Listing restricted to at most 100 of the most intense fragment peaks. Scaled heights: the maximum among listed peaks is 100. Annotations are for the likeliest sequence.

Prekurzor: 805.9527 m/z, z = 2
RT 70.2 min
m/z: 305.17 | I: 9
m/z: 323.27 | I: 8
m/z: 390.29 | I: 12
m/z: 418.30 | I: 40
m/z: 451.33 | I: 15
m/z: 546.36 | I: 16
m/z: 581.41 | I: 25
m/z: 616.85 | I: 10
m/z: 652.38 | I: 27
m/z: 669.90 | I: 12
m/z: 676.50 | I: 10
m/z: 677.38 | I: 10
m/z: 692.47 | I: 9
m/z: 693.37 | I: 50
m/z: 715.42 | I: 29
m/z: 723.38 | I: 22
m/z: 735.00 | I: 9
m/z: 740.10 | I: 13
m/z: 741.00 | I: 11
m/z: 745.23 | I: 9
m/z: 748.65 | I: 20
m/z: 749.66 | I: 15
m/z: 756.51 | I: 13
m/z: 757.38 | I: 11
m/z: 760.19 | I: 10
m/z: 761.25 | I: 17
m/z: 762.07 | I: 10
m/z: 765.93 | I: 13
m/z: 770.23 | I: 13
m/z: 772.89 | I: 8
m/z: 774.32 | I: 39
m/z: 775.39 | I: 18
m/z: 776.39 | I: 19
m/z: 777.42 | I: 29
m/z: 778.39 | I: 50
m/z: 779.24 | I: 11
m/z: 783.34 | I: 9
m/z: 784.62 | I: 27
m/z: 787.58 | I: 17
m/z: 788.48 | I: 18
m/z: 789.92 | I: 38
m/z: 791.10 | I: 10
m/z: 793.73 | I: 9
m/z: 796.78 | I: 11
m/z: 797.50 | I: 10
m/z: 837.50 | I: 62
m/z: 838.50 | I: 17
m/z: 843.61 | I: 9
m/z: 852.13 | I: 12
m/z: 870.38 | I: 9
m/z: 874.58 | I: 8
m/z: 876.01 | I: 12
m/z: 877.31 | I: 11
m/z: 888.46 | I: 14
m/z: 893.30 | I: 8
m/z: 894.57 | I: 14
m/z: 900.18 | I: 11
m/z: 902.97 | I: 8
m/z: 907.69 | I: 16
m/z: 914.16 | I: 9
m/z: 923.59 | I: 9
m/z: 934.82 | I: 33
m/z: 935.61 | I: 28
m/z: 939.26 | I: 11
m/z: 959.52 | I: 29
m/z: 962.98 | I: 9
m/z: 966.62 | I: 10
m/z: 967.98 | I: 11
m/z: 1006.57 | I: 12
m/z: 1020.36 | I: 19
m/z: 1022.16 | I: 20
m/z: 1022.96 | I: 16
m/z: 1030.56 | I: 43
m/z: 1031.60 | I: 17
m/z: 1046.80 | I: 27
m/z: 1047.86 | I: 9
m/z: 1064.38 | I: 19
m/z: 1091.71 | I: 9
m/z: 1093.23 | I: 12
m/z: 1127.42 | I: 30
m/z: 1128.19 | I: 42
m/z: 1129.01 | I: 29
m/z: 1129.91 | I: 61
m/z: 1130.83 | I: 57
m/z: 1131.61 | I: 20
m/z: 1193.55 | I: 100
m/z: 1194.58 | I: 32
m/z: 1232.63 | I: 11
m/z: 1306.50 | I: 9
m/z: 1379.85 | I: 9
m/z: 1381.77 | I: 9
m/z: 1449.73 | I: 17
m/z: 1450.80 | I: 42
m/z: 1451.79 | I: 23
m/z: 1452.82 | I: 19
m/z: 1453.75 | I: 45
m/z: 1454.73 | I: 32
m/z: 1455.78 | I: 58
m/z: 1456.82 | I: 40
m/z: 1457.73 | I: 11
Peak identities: 677.38 = y6, 774.32 = y7, 888.46 = y8, 959.52 = y9, 1030.56 = y10, 1193.55 = y11, 418.30 = b1, 581.41 = b2, 652.38 = b3, 723.38 = b4, 837.50 = b5, 1232.63 = b9, 1379.85 = b10, 390.29 = a1, 775.39 = y7 isotope, 838.50 = b5 isotope, 1031.60 = y10 isotope, 1194.58 = y11 isotope
Rank 1: (tmtpro)-LYAANPGQLFGR
Match probability: 99%
Modified residues: a TMTpro tag on the N-terminus | Chemical formula: C68[13C]7H116N18[15N]2O19 | Precursor error: +0.5 ppm | Share of listed intensity explained: 26% | Bonds covered: 8 of 11 | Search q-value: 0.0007 | From protein: Tudor-interacting repair regulator protein (NUDT16L1, Q9BRJ7) | Protein's organism: Homo sapiens | Neutral mass: 1609.891 Da | Cleavage: one end was not made by the enzyme

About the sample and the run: The sample was sourced from Homo sapiens. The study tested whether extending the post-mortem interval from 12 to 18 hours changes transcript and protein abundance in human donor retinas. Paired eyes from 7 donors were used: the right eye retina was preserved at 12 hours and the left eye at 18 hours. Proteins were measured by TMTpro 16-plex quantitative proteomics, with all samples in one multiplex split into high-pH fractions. Sample conditions: material: retina (macular punch inferior to fovea); mixed in multiplex: post-mortem interval 12 h and 18 h, 7 donors; fraction: high pH fraction 32% acetonitrile. Cleavage enzyme: trypsin. Mass spectrometer Orbitrap Eclipse, fragmentation CID. The fragment scans are low resolution (about ±0.5 m/z).